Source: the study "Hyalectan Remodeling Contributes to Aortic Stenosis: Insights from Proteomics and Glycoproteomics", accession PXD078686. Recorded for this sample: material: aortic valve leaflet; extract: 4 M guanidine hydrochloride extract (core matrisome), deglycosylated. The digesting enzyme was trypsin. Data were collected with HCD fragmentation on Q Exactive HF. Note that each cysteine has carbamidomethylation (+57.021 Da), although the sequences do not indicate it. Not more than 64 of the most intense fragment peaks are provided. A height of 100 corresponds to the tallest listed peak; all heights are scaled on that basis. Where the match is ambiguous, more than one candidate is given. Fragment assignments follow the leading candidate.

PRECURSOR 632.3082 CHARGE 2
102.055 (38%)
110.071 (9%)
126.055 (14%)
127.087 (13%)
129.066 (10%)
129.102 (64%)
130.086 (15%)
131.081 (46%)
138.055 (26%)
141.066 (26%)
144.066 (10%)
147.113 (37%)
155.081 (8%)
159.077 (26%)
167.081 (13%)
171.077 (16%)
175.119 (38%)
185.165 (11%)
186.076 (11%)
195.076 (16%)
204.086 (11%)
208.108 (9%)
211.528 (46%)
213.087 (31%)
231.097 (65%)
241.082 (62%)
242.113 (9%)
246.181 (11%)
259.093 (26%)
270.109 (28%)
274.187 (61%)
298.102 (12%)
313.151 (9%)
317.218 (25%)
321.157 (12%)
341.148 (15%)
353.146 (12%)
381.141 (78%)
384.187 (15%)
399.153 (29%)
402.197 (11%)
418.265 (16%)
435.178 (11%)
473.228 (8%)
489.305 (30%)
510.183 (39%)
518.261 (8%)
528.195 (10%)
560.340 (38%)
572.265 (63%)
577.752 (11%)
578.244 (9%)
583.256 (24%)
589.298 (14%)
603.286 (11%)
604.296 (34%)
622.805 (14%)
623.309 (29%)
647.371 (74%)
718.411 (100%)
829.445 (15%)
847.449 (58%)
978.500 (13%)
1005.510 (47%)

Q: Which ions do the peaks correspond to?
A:
147.113  y1
246.181  y2
317.218  y3
418.265  y4
489.305  y5
560.340  y6
647.371  y7
718.411  y8
847.449  y9
1005.510  y11
259.093  b2
129.102  y1-H2O
130.086  y1-NH3
829.445  y9-H2O
241.082  b2-H2O
298.102  b3-H2O
399.153  b4-H2O
528.195  b5-H2O
102.055  a1
231.097  a2
131.081  internal-GT-CO
141.066  internal-GT-H2O
159.077  internal-GT

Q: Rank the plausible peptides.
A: EEGTEASAATAVK
Conf.: 99%

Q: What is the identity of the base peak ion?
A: m/z: 718.411 | Ion: y8 | Description: the last 8 residues (ASAATAVK), charge 1+

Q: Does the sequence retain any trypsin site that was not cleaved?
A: No, none.

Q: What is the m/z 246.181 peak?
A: At m/z 246.181 the ion is y2, which denotes the last 2 residues (VK), charge 1+.